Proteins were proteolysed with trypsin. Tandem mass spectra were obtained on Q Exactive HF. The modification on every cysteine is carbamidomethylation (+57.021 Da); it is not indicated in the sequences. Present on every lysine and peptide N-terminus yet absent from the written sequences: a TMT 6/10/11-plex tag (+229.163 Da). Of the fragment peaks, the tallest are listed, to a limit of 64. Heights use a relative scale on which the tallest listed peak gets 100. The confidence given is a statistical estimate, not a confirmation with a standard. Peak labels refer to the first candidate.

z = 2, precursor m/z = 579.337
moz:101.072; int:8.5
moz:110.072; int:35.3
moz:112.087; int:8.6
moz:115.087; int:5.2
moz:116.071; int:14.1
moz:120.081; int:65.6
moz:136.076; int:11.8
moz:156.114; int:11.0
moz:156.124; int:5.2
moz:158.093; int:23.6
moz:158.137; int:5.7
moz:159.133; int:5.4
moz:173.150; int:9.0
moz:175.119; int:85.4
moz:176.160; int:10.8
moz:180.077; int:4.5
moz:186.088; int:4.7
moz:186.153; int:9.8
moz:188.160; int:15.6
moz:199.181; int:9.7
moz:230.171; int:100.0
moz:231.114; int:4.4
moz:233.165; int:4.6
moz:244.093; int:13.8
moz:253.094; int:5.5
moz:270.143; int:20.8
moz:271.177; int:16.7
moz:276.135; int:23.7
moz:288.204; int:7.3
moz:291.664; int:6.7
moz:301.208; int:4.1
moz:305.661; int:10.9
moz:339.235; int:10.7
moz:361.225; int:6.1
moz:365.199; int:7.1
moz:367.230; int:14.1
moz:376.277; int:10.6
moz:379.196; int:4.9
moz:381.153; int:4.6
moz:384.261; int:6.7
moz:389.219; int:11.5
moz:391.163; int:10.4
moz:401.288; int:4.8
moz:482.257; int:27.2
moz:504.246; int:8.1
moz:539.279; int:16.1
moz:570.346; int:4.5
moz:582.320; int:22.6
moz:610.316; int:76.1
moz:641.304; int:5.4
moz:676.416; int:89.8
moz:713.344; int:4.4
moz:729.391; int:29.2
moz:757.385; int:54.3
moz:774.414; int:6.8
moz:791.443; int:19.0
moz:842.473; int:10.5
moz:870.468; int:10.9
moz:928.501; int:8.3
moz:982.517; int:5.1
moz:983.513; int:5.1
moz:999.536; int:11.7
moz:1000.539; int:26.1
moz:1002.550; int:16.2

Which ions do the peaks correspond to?
- y1, 175.119
- y2, 288.204
- y3, 401.288
- y6, 676.416
- y7, 791.443
- b1, 367.230
- b2, 482.257
- b3, 539.279
- b4, 610.316
- b4 2+, 305.661
- b5, 757.385
- b5 2+, 379.196
- b6, 870.468
- y1-NH3, 158.093
- y2-NH3, 271.177
- y3-NH3, 384.261
- y7-NH3, 774.414
- a1, 339.235
- a4, 582.320
- a5, 729.391
- a6, 842.473
- DGA internal, 244.093
- GAF internal, 276.135
- GAFL internal, 389.219
- DGAF internal, 391.163
- immonium H, 110.072
- immonium R-NH3, 112.087
- immonium F, 120.081
- cleaved tag, 230.171

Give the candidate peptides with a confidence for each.
1. HDGAFLIR - 99%

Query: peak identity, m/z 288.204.
The ion y2 accounts for m/z 288.204: the last 2 residues (IR), charge 1+.